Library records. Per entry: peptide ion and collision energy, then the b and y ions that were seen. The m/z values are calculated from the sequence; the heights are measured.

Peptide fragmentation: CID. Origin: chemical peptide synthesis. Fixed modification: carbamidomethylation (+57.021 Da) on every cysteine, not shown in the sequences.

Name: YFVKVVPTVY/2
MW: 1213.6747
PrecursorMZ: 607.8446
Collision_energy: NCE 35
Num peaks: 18
182.081 4 y1
281.150 7 y2
311.139 6 b2
382.197 1 y3
410.207 3 b3
467.773 6 b8²⁺
479.250 95 y4
517.308 29 b9²⁺
538.302 2 b4
578.318 7 y5
637.371 7 b5
677.387 2 y6
736.439 100 b6
805.482 4 y7
833.492 2 b7
904.550 10 y8
934.540 18 b8
1033.608 26 b9

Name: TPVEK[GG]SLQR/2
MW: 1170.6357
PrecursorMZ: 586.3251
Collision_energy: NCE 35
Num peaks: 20
175.119 8 y1
199.108 5 b2
298.176 18 b3
303.178 15 y2
373.219 6 y5²⁺
416.262 12 y3
427.219 18 b4
437.741 5 y6²⁺
487.275 53 y7²⁺
499.269 1 b8²⁺
503.294 53 y4
535.801 100 y8²⁺
669.357 22 b5
745.432 56 y5
756.389 8 b6
869.473 12 b7
874.474 63 y6
973.543 27 y7
997.531 15 b8
1070.595 2 y8

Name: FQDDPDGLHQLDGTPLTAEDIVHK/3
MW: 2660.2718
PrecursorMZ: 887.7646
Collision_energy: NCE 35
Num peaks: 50
276.134 8 b2
284.172 3 y2
383.240 3 y3
391.161 5 b3
456.743 3 y8²⁺
496.324 6 y4
506.188 22 b4
513.220 2 b9²⁺
561.811 59 y10²⁺
577.249 6 b10²⁺
603.241 3 b5
611.351 9 y5
612.335 8 y11²⁺
633.791 6 b11²⁺
640.846 12 y12²⁺
691.305 12 b12²⁺
698.359 6 y13²⁺
718.268 12 b6
719.815 8 b13²⁺
740.394 17 y6
754.901 6 y14²⁺
770.339 33 b14²⁺
775.289 9 b7
811.431 22 y7
818.931 8 y15²⁺
875.408 42 b16²⁺
912.479 30 y8
925.931 5 b17²⁺
944.002 5 y17²⁺
961.450 5 b18²⁺
972.513 30 y18²⁺
1025.432 19 b9
1030.026 6 y19²⁺
1078.553 100 y20²⁺
1083.485 6 b20²⁺
1122.615 80 y10
1136.066 12 y21²⁺
1140.027 5 b21²⁺
1153.491 8 b10
1189.561 12 b22²⁺
1193.580 91 y22²⁺
1223.663 2 y11
1258.090 9 b23²⁺
1266.575 8 b11
1280.684 11 y12
1381.602 6 b12
1395.711 8 y13
1438.623 2 b13
1508.796 3 y14
1539.671 31 b14

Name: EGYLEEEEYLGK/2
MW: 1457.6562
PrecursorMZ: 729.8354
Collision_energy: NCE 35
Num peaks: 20
317.218 16 y3
350.135 14 b3
463.219 7 b4
480.282 33 y4
555.272 10 y9²⁺
592.261 11 b5
609.324 28 y5
636.803 17 y10²⁺
665.314 3 y11²⁺
721.304 29 b6
738.367 34 y6
850.346 9 b7
867.409 100 y7
979.389 13 b8
996.452 88 y8
1109.536 33 y9
1142.452 8 b9
1255.536 16 b10
1272.599 3 y10
1312.558 4 b11